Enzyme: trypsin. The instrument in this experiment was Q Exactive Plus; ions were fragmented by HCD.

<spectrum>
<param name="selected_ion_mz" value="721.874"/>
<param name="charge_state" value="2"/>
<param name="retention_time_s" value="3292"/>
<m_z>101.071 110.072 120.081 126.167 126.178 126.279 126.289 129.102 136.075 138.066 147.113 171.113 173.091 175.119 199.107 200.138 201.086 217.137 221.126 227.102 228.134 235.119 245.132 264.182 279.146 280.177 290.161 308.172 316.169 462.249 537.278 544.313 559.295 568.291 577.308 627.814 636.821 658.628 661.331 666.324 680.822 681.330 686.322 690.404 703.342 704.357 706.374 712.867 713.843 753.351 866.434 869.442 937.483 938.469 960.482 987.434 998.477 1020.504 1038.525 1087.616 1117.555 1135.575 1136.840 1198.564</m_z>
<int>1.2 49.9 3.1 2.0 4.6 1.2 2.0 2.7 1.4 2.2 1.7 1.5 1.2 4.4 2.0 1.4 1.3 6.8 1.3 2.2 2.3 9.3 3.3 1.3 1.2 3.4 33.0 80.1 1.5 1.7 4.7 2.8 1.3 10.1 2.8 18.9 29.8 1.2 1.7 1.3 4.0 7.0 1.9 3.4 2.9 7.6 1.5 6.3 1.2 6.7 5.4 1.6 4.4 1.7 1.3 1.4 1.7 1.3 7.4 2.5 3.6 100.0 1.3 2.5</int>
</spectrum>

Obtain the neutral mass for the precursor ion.
M = (m/z − 1.00728) × 2 = 1441.733 Da.

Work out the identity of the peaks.
- 175.119: y1+
- 537.278: y4+
- 666.324: y5+
- 753.351: y6+
- 866.434: y7+
- 937.483: y8+
- 1038.525: y9+
- 1135.575: y10+
- 568.291: y10++
- 636.821: y11++
- 171.113: b2+
- 308.172: b3+
- 577.308: b6+
- 690.404: b7+
- 1020.504: y9-H2O+
- 1117.555: y10-H2O+
- 627.814: y11-H2O++
- 290.161: b3-H2O+
- 559.295: b6-H2O+
- 280.177: a3+
- 712.867: precursor-H2O++
- 173.091: int(TA)
- 199.107: int(PT)
- 235.119: int(HP)
- 101.071: imm Q
- 110.072: imm H
- 120.081: imm F

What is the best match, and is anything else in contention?
GIHPTAISESFQR
Match probability: 0.99

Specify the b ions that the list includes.
b2, b3, b6 and b7.